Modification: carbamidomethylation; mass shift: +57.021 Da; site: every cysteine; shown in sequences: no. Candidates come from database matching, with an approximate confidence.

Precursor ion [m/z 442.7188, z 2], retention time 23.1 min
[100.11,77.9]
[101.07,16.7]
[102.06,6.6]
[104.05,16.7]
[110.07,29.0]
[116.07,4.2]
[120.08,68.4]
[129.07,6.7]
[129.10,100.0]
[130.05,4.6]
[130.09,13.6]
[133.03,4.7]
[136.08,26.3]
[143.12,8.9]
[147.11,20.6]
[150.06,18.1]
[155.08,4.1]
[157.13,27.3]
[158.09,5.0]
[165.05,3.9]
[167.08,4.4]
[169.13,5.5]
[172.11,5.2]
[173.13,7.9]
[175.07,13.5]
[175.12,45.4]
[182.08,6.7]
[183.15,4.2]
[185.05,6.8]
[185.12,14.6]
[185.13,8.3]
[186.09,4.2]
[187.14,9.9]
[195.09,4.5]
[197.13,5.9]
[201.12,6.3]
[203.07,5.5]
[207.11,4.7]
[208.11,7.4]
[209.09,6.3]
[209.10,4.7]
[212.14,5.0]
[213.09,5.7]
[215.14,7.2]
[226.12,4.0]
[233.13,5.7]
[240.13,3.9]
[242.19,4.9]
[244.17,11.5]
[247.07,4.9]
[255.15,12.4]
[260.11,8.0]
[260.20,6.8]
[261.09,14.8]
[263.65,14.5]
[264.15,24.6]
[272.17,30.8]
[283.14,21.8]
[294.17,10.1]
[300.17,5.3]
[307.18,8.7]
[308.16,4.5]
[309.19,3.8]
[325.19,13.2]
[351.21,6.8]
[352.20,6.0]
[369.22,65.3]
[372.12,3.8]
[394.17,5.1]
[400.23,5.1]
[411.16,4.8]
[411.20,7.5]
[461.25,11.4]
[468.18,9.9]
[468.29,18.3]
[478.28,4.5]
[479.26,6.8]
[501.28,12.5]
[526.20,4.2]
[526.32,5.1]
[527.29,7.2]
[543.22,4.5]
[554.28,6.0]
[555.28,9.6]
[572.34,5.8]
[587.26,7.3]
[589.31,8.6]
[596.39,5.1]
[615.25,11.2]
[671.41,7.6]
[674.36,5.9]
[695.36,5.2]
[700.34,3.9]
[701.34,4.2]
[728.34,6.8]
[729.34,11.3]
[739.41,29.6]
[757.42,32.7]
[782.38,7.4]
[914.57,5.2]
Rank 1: QPVPGQQM
P(correct): 0.45
Assignments:
a1 101.07
M immonium 104.05
y1 150.06
b2-H2O 208.11
b2-NH3 209.09
b2 226.12
y2-H2O 260.11
y2-NH3 261.09
b3-H2O 307.18
b3-NH3 308.16
b3 325.19
b5-H2O 461.25
b5 479.26
y5-NH3 543.22
b6-H2O 589.31

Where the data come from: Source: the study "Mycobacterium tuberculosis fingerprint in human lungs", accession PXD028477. Species in the dataset: Homo sapiens and Mycobacterium tuberculosis H37Rv. Experimental condition: material: exhaled breath condensate; extract: total protein, trypsin digest. Protease: trypsin. The mass spectrometer used for acquisition was Q Exactive HF-X.